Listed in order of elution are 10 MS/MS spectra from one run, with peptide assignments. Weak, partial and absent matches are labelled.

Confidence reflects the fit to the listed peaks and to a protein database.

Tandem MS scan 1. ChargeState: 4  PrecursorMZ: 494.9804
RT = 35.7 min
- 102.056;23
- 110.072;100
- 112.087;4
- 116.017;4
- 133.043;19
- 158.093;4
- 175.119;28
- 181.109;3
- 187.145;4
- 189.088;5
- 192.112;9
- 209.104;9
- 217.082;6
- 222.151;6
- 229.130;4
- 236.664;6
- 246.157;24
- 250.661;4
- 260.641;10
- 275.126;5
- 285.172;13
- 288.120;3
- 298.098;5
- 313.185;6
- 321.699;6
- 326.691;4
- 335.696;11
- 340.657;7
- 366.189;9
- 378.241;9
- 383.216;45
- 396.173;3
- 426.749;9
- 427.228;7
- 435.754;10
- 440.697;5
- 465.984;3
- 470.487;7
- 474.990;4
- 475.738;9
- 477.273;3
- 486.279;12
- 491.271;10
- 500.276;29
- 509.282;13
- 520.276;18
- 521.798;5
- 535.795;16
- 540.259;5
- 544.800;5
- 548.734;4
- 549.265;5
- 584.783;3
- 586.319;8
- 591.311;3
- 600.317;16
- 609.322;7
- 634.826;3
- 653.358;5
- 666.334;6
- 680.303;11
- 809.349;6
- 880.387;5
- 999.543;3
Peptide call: (tmt)-GRGS(ph)TISEAEC(cam)HHAR (probable)
Theoretical neutral mass: 1975.8887 Da; Protein's organism: Mus musculus
Peak assignments: {"175.119": "y1", "246.157": "y2", "383.216": "y3", "192.112": "y3²⁺", "520.276": "y4", "260.641": "y4²⁺", "680.303": "y5", "340.657": "y5²⁺", "809.349": "y6", "880.387": "y7", "440.697": "y7²⁺", "548.734": "y9²⁺", "222.151": "b2²⁺", "250.661": "b3²⁺", "549.265": "b8²⁺", "584.783": "b9²⁺", "158.093": "y1-NH3", "229.130": "y2-NH3", "366.189": "y3-NH3", "396.173": "y6-H2O²⁺", "285.172": "b4-H3PO4²⁺", "335.696": "b5-H3PO4²⁺", "435.754": "b7-H3PO4²⁺", "475.738": "b7-H2O²⁺", "999.543": "b8-H3PO4", "500.276": "b8-H3PO4²⁺", "540.259": "b8-H2O²⁺", "535.795": "b9-H3PO4²⁺", "600.317": "b10-H3PO4²⁺", "470.487": "precursor-H3PO4⁴⁺", "181.109": "int HA-CO", "189.088": "int SE-CO", "209.104": "int HA", "217.082": "int SE", "275.126": "int HH", "288.120": "int SEA", "298.098": "int C(cam)H", "102.056": "immonium E", "110.072": "immonium H", "112.087": "immonium R-NH3", "133.043": "immonium C(cam)"}

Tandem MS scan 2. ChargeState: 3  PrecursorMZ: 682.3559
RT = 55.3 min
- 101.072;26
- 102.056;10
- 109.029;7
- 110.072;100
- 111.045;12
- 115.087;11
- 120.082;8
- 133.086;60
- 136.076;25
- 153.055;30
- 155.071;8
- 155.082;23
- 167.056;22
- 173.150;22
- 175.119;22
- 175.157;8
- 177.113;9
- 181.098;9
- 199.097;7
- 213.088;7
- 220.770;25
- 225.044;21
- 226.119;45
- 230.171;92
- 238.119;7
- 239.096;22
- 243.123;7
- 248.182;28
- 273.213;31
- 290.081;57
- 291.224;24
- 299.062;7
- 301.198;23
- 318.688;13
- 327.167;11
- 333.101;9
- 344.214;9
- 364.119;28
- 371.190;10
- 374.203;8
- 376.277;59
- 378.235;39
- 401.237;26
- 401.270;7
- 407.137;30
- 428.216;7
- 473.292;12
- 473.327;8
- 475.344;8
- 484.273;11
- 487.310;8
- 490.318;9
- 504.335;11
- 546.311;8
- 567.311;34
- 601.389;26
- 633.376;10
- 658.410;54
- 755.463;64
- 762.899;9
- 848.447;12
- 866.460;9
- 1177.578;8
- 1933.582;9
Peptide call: (tmt)-NGPS(ph)PTTPQTPGPQK(tmt) (favoured) or (tmt)-NGPSPTT(ph)PQTPGPQK(tmt) (outside chance)
The peaks do not settle the modification site.
Protein's organism: Mus musculus
Peak assignments (first sequence): {"376.277": "y1", "504.335": "y2", "601.389": "y3", "301.198": "y3²⁺", "658.410": "y4", "755.463": "y5", "378.235": "y5²⁺", "344.214": "b1", "401.237": "b2", "487.310": "y2-NH3", "484.273": "y7-NH3²⁺", "567.311": "b4-H3PO4", "866.460": "b7-H3PO4", "327.167": "int TPQ", "428.216": "int TTPQ", "101.072": "immonium Q", "230.171": "cleaved tag"}

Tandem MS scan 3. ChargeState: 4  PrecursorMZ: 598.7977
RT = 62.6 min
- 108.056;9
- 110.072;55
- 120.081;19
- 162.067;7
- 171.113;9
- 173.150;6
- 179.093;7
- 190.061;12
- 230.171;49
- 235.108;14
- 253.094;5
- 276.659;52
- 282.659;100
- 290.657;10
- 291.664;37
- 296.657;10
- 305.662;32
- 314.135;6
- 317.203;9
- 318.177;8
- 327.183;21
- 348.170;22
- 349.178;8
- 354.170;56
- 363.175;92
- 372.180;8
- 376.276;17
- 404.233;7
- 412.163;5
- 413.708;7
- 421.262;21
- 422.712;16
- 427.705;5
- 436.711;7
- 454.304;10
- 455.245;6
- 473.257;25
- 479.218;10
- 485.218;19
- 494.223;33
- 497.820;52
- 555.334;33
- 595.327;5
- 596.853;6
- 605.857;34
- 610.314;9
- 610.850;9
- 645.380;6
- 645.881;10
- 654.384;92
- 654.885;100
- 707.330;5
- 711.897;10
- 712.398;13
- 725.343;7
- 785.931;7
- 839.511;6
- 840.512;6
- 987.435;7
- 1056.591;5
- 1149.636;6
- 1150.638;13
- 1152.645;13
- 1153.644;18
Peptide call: (tmt)-SSS(ph)HDFDPTDSSSK(tmt)K(tmt) (probable) or (tmt)-SS(ph)SHDFDPTDSSSK(tmt)K(tmt) (outside chance)
The peaks do not settle the modification site.
Theoretical neutral mass: 2391.1564 Da; Protein's organism: Mus musculus
Peak assignments (first sequence): {"376.276": "y1", "454.304": "y4²⁺", "497.820": "y5²⁺", "555.334": "y6²⁺", "605.857": "y7²⁺", "654.384": "y8²⁺", "711.897": "y9²⁺", "317.203": "b1", "404.233": "b2", "412.163": "b5²⁺", "596.853": "y7-H2O²⁺", "645.380": "y8-H2O²⁺", "473.257": "b3-H3PO4", "610.314": "b4-H3PO4", "305.662": "b4-H3PO4²⁺", "725.343": "b5-H3PO4", "363.175": "b5-H3PO4²⁺", "436.711": "b6-H3PO4²⁺", "987.435": "b7-H3PO4", "494.223": "b7-H3PO4²⁺", "253.094": "int HD", "314.135": "int DPT", "110.072": "immonium H", "120.081": "immonium F", "230.171": "cleaved tag", "654.885": "y8²⁺ iso1", "712.398": "y9²⁺ iso1"}

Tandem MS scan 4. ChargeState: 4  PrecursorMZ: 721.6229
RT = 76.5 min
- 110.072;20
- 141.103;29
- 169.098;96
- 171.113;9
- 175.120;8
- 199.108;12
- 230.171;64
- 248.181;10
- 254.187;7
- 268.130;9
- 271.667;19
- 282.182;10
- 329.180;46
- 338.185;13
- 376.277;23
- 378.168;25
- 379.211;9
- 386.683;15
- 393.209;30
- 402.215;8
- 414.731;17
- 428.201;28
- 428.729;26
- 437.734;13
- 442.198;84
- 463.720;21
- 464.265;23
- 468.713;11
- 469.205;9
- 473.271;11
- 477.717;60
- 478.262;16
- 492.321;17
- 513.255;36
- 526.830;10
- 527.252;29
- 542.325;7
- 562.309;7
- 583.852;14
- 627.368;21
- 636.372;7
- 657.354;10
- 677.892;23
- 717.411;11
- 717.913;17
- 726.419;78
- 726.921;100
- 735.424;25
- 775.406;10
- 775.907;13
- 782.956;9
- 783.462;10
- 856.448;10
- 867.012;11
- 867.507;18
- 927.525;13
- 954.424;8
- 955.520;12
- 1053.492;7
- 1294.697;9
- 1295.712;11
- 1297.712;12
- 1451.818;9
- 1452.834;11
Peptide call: (tmt)-RSS(ph)DQAVPAIPTSNS(ph)YSK(tmt)K(tmt) (uncertain) or (tmt)-RS(ph)SDQAVPAIPTSNS(ph)YSK(tmt)K(tmt) (outside chance) or (tmt)-RSS(ph)DQAVPAIPTSNSYS(ph)K(tmt)K(tmt) (outside chance)
The peaks do not settle the modification site.
Protein's organism: Mus musculus
Peak assignments (first sequence): {"376.277": "y1", "492.321": "y4²⁺", "775.406": "y9²⁺", "378.168": "b4²⁺", "442.198": "b5²⁺", "954.424": "b6", "477.717": "b6²⁺", "1053.492": "b7", "527.252": "b7²⁺", "526.830": "y5-H3PO4²⁺", "583.852": "y6-H3PO4²⁺", "627.368": "y7-H3PO4²⁺", "677.892": "y8-H3PO4²⁺", "1451.818": "y9-H3PO4", "726.419": "y9-H3PO4²⁺", "782.956": "y10-H3PO4²⁺", "867.012": "y12-H3PO4²⁺", "542.325": "b3-H3PO4", "271.667": "b3-H3PO4²⁺", "657.354": "b4-H3PO4", "329.180": "b4-H3PO4²⁺", "393.209": "b5-H3PO4²⁺", "856.448": "b6-H3PO4", "428.729": "b6-H3PO4²⁺", "468.713": "b6-H2O²⁺", "469.205": "b6-NH3²⁺", "955.520": "b7-H3PO4", "478.262": "b7-H3PO4²⁺", "562.309": "b9-H3PO4²⁺", "141.103": "int PA-CO", "169.098": "int PA", "171.113": "int AV", "199.108": "int PT", "282.182": "int PAI", "230.171": "cleaved tag", "726.921": "y9-H3PO4²⁺ iso1", "775.907": "y9²⁺ iso1", "783.462": "y10-H3PO4²⁺ iso1", "867.507": "y12-H3PO4²⁺ iso1", "1452.834": "y9-H3PO4 iso1"}

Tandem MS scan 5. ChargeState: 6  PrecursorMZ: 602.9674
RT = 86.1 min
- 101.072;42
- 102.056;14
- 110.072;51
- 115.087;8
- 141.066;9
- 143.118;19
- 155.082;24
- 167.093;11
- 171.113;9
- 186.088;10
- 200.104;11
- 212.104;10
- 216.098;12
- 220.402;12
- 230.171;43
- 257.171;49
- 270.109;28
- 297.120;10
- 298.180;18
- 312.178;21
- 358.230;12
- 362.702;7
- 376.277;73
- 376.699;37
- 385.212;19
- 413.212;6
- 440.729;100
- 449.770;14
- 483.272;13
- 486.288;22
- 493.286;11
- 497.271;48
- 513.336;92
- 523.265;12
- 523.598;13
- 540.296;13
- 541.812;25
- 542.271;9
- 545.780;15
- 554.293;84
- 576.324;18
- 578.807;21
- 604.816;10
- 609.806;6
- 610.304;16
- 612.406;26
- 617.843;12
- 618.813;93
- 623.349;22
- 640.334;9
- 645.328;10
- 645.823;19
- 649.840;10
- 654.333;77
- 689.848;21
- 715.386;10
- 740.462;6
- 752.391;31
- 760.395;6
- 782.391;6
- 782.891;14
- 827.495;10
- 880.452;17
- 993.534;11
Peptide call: (tmt)-QQHEQLNEAAQGILTGPGDM(ox)S(ph)PSASQVHK(tmt) (probable)
Theoretical neutral mass: 3611.7445 Da; Protein's organism: Mus musculus
Peak assignments: {"376.277": "y1", "513.336": "y2", "257.171": "y2²⁺", "612.406": "y3", "740.462": "y4", "827.495": "y5", "449.770": "y6²⁺", "493.286": "y7²⁺", "541.812": "y8²⁺", "358.230": "b1", "486.288": "b2", "623.349": "b3", "312.178": "b3²⁺", "752.391": "b4", "376.699": "b4²⁺", "880.452": "b5", "440.729": "b5²⁺", "993.534": "b6", "497.271": "b6²⁺", "554.293": "b7²⁺", "618.813": "b8²⁺", "654.333": "b9²⁺", "689.848": "b10²⁺", "782.391": "b12²⁺", "576.324": "y9-H3PO4²⁺", "649.840": "y10-H3PO4²⁺", "545.780": "b7-NH3²⁺", "609.806": "b8-H2O²⁺", "610.304": "b8-NH3²⁺", "645.328": "b9-H2O²⁺", "645.823": "b9-NH3²⁺", "143.118": "int GI-CO", "155.082": "int GP", "171.113": "int GI", "186.088": "int QG", "200.104": "int AQ", "212.104": "int GPG", "216.098": "int SQ", "270.109": "int PGD", "101.072": "immonium Q", "102.056": "immonium E", "110.072": "immonium H", "230.171": "cleaved tag"}

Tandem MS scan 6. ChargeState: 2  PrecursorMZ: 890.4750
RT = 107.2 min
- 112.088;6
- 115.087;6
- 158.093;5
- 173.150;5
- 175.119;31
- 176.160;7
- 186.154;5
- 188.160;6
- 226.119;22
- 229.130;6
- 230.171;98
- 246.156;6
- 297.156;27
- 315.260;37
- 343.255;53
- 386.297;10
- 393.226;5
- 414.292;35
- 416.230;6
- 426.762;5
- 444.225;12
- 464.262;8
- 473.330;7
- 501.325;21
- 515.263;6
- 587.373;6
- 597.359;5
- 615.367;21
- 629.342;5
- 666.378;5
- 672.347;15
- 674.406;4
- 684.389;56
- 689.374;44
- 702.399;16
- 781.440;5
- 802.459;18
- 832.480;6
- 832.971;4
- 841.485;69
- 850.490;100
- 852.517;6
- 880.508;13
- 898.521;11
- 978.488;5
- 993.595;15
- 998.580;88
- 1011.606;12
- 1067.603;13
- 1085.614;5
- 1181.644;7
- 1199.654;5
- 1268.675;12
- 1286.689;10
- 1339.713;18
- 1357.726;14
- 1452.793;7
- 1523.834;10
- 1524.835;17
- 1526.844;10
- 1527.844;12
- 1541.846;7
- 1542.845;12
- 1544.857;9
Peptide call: (tmt)-LASNS(ph)PVLPQAFAR (secure)
Theoretical neutral mass: 1778.9283 Da; Protein's organism: Mus musculus
Peak assignments: {"175.119": "y1", "246.156": "y2", "393.226": "y3", "464.262": "y4", "689.374": "y6", "802.459": "y7", "998.580": "y9", "343.255": "b1", "414.292": "b2", "501.325": "b3", "615.367": "b4", "978.488": "b7", "158.093": "y1-NH3", "229.130": "y2-NH3", "672.347": "y6-NH3", "1067.603": "y10-H3PO4", "1181.644": "y11-H3PO4", "1268.675": "y12-H3PO4", "1339.713": "y13-H3PO4", "597.359": "b4-H2O", "684.389": "b5-H3PO4", "781.440": "b6-H3PO4", "880.508": "b7-H3PO4", "993.595": "b8-H3PO4", "315.260": "a1", "386.297": "a2", "473.330": "a3", "587.373": "a4", "841.485": "precursor-H3PO4²⁺", "226.119": "int PQ", "297.156": "int PQA", "444.225": "int PQAF", "515.263": "int PQAFA", "112.088": "immonium R-NH3", "230.171": "cleaved tag"}

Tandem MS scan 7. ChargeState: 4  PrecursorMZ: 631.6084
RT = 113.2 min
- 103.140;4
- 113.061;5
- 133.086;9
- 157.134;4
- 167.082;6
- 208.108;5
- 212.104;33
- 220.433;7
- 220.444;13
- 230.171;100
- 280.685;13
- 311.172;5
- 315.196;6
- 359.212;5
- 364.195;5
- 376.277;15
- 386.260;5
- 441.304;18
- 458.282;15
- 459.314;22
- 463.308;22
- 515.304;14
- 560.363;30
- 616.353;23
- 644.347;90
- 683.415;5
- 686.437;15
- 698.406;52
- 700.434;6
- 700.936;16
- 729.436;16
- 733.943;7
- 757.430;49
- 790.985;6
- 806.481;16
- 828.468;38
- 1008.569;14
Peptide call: (tmt)-LDGELAITK(tmt)PNVSS(ph)PSK(tmt) (probable) or (tmt)-LDGELAITK(tmt)PNVS(ph)SPSK(tmt) (outside chance)
The peaks do not settle the modification site.
Theoretical neutral mass: 2522.3966 Da; Protein's organism: Mus musculus
Peak assignments (first sequence): {"376.277": "y1", "463.308": "y2", "560.363": "y3", "280.685": "y3²⁺", "458.282": "b2", "515.304": "b3", "644.347": "b4", "757.430": "b5", "828.468": "b6", "700.434": "b9²⁺", "315.196": "y4-H3PO4²⁺", "616.353": "a4", "729.436": "a5", "212.104": "int PN", "311.172": "int PNV", "441.304": "int TK(tmt)-H2O", "459.314": "int TK(tmt)", "230.171": "cleaved tag"}

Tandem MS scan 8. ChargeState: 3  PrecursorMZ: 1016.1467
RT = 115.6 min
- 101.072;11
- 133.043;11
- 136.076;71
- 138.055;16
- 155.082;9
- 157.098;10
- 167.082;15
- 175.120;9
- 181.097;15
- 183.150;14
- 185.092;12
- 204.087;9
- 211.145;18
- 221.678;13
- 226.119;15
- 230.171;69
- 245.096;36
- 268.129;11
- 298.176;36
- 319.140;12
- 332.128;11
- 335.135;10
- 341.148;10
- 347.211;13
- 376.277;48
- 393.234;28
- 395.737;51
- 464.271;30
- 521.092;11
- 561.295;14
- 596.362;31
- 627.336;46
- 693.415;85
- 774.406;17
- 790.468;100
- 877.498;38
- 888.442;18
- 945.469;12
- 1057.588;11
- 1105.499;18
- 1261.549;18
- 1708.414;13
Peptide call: (tmt)-YAYFNGC(cam)SS(ph)PTAPLSPM(ox)SPPGYK(tmt) (uncertain) or (tmt)-YAYFNGC(cam)SSPTAPLS(ph)PM(ox)SPPGYK(tmt) (outside chance) or (tmt)-YAYFNGC(cam)S(ph)SPTAPLSPM(ox)SPPGYK(tmt) (outside chance)
The peaks do not settle the modification site.
Protein's organism: Mus musculus
Peak assignments (first sequence): {"376.277": "y1", "596.362": "y3", "693.415": "y4", "347.211": "y4²⁺", "790.468": "y5", "395.737": "y5²⁺", "877.498": "y6", "561.295": "y8²⁺", "393.234": "b1", "464.271": "b2", "627.336": "b3", "774.406": "b4", "888.442": "b5", "945.469": "b6", "1105.499": "b7", "1057.588": "y8-CH4SO", "1261.549": "b9-H3PO4", "155.082": "int PG", "157.098": "int SP-CO", "167.082": "int SP-H2O", "183.150": "int PL-CO", "185.092": "int SP", "211.145": "int PL", "245.096": "int PM(ox)", "298.176": "int PLS", "319.140": "int FNG", "332.128": "int SPM(ox)", "133.043": "immonium C(cam)", "136.076": "immonium Y", "230.171": "cleaved tag"}

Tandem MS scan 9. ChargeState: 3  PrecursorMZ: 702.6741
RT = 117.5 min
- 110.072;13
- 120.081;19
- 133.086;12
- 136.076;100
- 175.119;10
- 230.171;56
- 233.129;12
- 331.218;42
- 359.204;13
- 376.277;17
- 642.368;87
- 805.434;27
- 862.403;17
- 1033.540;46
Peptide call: (tmt)-TPVDYIDLPYSSS(ph)PSR (uncertain) or (tmt)-TPVDYIDLPYS(ph)SSPSR (outside chance) or (tmt)-TPVDYIDLPYSS(ph)SPSR (outside chance)
The peaks do not settle the modification site.
Protein's organism: Mus musculus
Peak assignments (first sequence): {"175.119": "y1", "359.204": "y3", "331.218": "b1", "642.368": "b4", "805.434": "b5", "1033.540": "b7", "862.403": "y8-H3PO4", "136.076": "immonium Y", "230.171": "cleaved tag"}

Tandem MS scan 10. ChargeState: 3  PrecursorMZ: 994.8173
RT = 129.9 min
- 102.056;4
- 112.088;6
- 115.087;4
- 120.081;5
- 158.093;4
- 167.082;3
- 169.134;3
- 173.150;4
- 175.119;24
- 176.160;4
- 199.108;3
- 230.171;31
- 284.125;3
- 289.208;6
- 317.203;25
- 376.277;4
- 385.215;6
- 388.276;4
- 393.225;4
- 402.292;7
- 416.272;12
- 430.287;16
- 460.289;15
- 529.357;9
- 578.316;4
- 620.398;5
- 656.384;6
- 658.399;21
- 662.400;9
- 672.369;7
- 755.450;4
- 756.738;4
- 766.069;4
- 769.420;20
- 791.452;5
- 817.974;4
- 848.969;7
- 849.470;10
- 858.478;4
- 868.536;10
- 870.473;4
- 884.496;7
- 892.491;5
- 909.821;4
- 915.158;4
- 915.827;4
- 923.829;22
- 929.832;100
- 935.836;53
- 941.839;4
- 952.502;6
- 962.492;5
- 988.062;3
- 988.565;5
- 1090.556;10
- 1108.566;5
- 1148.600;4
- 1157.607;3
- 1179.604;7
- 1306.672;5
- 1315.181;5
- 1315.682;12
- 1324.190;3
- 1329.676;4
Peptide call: (tmt)-SLPELDRDK(tmt)S(ph)DS(ph)ETEGLVFAR (probable) or (tmt)-SLPELDRDK(tmt)S(ph)DSET(ph)EGLVFAR (outside chance)
The peaks do not settle the modification site.
Theoretical neutral mass: 2981.4190 Da; Protein's organism: Mus musculus
Peak assignments (first sequence): {"175.119": "y1", "393.225": "y3", "662.400": "y6", "892.491": "y8", "317.203": "b1", "430.287": "b2", "656.384": "b4", "884.496": "b6", "578.316": "b8²⁺", "158.093": "y1-NH3", "1090.556": "y10-H3PO4", "848.969": "b11-H3PO4²⁺", "289.208": "a1", "402.292": "a2", "102.056": "immonium E", "112.088": "immonium R-NH3", "120.081": "immonium F", "230.171": "cleaved tag", "849.470": "b11-H3PO4²⁺ iso1"}

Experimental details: In terms of species, the sample is from Mus musculus. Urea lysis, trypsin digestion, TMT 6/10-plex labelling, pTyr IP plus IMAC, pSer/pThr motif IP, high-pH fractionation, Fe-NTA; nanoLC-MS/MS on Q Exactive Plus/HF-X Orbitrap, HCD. Sample details: method: TMT labelled, phosphopeptide enrichment, LC-MS/MS. Protein cleavage by trypsin. For these spectra the fragmentation method was HCD.